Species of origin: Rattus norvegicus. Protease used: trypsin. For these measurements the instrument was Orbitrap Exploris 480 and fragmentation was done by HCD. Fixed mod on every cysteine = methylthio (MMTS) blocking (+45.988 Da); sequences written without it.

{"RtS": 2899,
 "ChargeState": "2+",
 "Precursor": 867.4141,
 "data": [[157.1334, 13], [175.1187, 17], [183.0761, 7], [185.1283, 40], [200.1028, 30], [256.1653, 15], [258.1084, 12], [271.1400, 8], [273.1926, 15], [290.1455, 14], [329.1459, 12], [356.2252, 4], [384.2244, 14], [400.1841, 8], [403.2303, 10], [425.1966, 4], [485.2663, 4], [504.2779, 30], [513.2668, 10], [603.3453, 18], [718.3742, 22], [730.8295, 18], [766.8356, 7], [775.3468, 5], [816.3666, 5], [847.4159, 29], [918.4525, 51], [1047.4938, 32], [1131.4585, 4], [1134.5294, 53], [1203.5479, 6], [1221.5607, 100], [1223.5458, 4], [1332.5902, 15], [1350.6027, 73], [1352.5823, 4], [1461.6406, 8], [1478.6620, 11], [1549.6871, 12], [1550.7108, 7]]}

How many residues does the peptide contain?
16 residues long.

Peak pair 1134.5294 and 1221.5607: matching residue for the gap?
They sit 87.0313 apart, and that matches serine (S) (residue mass 87.0320).

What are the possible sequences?
LAAQESSEAEDVTIDR 0.99

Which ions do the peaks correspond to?
175.1187	y1 +R
290.1455	y2 +D
403.2303	y3 +I
504.2779	y4 +T
603.3453	y5 +V
718.3742	y6 +D
847.4159	y7 +E
918.4525	y8 +A
1047.4938	y9 +E
1134.5294	y10 +S
1221.5607	y11 +S
1350.6027	y12 +E
1478.6620	y13 +Q
1549.6871	y14 +A
775.3468	y14^2+
185.1283	b2 +LA
256.1653	b3 +A
384.2244	b4 +Q
513.2668	b5 +E
816.3666	b8 +SSE
1203.5479	y11-H2O
1332.5902	y12-H2O
1461.6406	y13-NH3
730.8295	y13-H2O^2+
766.8356	y14-NH3^2+
157.1334	a2
200.1028	int. AQ
258.1084	int. QE
271.1400	int. AAQ
329.1459	int. AQE
400.1841	int. AAQE

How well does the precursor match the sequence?
Theory gives m/z 867.4130; the error is then +1.2 ppm.